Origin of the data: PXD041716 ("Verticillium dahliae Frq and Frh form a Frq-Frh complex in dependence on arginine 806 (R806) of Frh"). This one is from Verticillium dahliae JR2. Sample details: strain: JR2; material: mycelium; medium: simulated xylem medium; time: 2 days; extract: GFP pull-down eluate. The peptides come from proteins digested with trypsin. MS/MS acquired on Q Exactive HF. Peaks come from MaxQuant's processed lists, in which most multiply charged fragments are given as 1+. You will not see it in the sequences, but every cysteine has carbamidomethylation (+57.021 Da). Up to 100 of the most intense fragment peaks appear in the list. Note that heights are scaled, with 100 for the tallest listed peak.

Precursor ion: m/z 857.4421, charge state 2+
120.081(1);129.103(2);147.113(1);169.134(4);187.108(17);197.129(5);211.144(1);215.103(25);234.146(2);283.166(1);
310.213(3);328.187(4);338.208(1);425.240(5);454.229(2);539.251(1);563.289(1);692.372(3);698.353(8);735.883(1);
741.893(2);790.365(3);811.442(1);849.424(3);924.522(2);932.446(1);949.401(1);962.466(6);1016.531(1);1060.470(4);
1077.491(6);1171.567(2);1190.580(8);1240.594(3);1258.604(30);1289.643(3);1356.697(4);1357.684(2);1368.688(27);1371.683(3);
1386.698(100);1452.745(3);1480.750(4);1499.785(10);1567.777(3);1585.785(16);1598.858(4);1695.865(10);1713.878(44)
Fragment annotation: imm. F 120.081, y1-18 129.103, y1 147.113, int(PV-28) 169.134, a2 187.108, int(PV) 197.129, int(IP) 211.144, b2 215.103, y2 234.146, int(VIP) 310.213, b3 328.187, b4 425.240, y4 454.229, y9(2+) 539.251, y6 698.353, b7 790.365, y7 811.442, y8 924.522, b9 1016.531, y9-17 1060.470, y9 1077.491, y10 1190.580, y11 1289.643, y12-18 1368.688, y12 1386.698, a13 1452.745, b13 1480.750, y13 1499.785, b14 1567.777, y14 1598.858, parent 1713.878
Best match: DVIPVIDLLPFGYSK with a calcium ion in place of two protons (+37.947 Da) (unlocalised), fairly confident
Taxon: Verticillium dahliae